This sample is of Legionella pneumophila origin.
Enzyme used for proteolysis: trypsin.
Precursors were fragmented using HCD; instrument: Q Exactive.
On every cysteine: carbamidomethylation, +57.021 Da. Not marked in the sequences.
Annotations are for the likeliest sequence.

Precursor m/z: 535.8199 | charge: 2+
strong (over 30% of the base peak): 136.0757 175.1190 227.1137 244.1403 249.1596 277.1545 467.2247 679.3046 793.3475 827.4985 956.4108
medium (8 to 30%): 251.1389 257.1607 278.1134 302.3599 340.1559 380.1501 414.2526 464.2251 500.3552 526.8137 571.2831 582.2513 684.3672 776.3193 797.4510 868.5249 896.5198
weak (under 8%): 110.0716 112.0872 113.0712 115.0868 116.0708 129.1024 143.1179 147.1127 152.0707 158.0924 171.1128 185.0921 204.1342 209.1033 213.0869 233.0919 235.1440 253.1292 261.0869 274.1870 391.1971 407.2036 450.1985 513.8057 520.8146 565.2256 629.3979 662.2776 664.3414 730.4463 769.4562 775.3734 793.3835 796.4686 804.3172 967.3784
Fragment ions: 175.1190 y1, 274.1870 y2, 500.3552 y4, 629.3979 y5, 730.4463 y6, 827.4985 y7, 414.2526 y7++, 244.1403 b2, 571.2831 b5, 684.3672 b6, 797.4510 b7, 896.5198 b8, 158.0924 y1-NH3, 257.1607 y2-NH3, 227.1137 b2-NH3, 769.4562 a7, 868.5249 a8, 526.8137 prec-H2O++, 112.0872 imm R-NH3
What it could be:
  SRPTEIIVR (confidence 0.99)
Mods: none; Molecular formula: C46H83N15O14; Precursor mass error: +0.8 ppm; Share of listed intensity explained: 38%; Bonds covered: 7 of 8; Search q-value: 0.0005; Order not fixed by the main ion series: S1-R2